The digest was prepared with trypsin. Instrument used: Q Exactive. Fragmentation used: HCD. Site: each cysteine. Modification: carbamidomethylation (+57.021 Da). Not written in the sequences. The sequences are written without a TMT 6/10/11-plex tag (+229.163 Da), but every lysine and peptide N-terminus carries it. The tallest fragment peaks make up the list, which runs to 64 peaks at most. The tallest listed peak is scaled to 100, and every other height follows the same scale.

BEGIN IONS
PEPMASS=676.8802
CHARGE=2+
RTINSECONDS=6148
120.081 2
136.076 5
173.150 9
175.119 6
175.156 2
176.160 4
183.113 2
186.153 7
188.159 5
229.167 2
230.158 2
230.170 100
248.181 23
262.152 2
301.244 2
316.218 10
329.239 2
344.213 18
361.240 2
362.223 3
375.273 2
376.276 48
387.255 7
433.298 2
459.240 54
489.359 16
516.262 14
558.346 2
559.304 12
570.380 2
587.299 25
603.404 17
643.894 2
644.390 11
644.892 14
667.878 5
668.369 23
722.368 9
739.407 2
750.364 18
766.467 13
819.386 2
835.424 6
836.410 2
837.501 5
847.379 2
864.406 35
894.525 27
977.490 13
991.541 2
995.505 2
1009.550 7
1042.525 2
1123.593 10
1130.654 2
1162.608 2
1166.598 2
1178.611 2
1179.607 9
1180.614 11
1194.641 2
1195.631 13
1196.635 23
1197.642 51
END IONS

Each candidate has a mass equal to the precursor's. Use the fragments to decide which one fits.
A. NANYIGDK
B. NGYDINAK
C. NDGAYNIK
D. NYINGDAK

C.

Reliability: 0.99
Annotation: 136.076 immonium Y, 230.170 intact tag, 316.218 a1, 344.213 b1, 376.276 y1, 459.240 b2, 489.359 y2, 516.262 b3, 559.304 a4, 587.299 b4, 603.404 y3, 667.878 prec-H2O²⁺, 668.369 prec-NH3²⁺, 722.368 a5, 750.364 b5, 766.467 y4, 836.410 a6, 837.501 y5, 847.379 b6-NH3, 864.406 b6, 894.525 y6, 977.490 b7, 991.541 y7-H2O, 1009.550 y7